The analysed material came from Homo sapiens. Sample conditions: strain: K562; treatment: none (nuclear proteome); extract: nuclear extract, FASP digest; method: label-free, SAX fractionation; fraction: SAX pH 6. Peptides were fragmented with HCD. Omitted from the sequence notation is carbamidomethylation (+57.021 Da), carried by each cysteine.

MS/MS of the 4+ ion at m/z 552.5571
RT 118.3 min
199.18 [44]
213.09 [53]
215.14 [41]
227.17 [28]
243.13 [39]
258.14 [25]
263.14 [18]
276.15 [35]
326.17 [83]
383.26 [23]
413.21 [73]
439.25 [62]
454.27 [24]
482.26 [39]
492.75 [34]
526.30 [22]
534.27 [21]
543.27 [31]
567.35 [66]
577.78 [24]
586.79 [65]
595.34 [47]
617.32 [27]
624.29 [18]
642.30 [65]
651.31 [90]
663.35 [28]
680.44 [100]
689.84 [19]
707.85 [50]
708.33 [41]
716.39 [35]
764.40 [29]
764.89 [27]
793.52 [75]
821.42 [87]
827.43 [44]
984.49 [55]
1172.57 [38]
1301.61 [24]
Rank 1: IKPDILIIESTYGTHIHEK
Est. probability: 99%
Competing matches: none found
Modified residues: none | Molecular formula: C101H163N25O30 | Monoisotopic mass: 2206.1998 Da | Explained intensity: 81% | Bond coverage: 14 of 18 | Protein match: Cleavage and polyadenylation specificity factor subunit 3 (CPSF3, Q9UKF6) | Residues: 196-214 | Observed mass: 2206.199 Da
Annotation:
- y2, 276.15
- y3, 413.21
- y4, 526.30
- y5, 663.35
- y6, 764.40
- y7, 821.42
- y8, 984.49
- y8 2+, 492.75
- y9 2+, 543.27
- y10, 1172.57
- y10 2+, 586.79
- y11, 1301.61
- y11 2+, 651.31
- y12 2+, 707.85
- b4, 454.27
- b5, 567.35
- b6, 680.44
- b7, 793.52
- y2-H2O, 258.14
- y9-H2O 2+, 534.27
- y10-H2O 2+, 577.78
- y11-H2O 2+, 642.30
- IL-CO internal, 199.18
- PD internal, 213.09
- IE-CO internal, 215.14
- IL internal, 227.17
- IE internal, 243.13
- PDI internal, 326.17
- PDIL internal, 439.25